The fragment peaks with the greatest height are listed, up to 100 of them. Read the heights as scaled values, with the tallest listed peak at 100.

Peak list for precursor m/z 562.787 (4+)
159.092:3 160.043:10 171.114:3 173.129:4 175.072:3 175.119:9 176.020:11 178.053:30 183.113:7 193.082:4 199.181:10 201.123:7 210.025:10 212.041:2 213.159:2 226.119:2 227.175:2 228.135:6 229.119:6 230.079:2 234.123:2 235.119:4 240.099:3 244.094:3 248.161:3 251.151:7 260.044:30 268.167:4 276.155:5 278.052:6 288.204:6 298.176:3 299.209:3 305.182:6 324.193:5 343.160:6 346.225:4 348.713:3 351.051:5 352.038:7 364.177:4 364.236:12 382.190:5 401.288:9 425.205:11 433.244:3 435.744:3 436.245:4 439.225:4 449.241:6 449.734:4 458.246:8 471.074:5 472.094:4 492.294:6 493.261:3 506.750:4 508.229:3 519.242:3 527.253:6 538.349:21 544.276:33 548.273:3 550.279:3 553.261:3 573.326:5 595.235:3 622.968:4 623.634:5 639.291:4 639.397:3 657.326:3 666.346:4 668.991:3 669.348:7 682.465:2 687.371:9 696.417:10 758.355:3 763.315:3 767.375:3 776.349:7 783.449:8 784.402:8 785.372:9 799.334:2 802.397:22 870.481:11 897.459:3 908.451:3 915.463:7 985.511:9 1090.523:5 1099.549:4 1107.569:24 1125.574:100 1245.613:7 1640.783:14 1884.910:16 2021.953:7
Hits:
#1 LLHPFHEQFNDSSGTHILR, near certain
Calculated mass: 2247.1185 Da
Cleavages seen: 13 of 18
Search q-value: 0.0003
Protein match: Midasin (Mdn1, A2ANY6)
Location: 5427-5445
Taxon: Mus musculus
Precursor neutral mass: 2247.119 Da
Residues the ladder does not order: P4-F5, H6-F9
Fragment ions: 175.119 [y1]; 199.181 [a2]; 227.175 [b2]; 288.204 [y2]; 346.225 [b3-18]; 348.713 [y6(2+)]; 364.236 [b3]; 382.190 [int(HPF)]; 401.288 [y3]; 435.744 [y8(2+)]; 493.261 [y9(2+)]; 538.349 [y4]; 550.279 [y10(2+)]; 639.291 [int(PFHEQ)]; 639.397 [y5]; 696.417 [y6]; 783.449 [y7]; 870.481 [y8]; 985.511 [y9]; 1099.549 [y10]; 1245.613 [b10-18]; 1640.783 [y14]; 1884.910 [y16]; 2021.953 [y17]

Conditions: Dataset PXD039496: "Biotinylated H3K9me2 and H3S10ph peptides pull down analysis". Species sampled: Mus musculus. Sample details: strain: EGFP-SSC cell line; material: spermatogonial stem cell lysate; time: 48 h differentiation co-culture; extract: biotin-streptavidin peptide pull-down, on-bead digest. Digestion enzyme: trypsin. MS instrument: Orbitrap Fusion Lumos. The peak lists were processed by MaxQuant, which moves fragments of known charge to their 1+ m/z.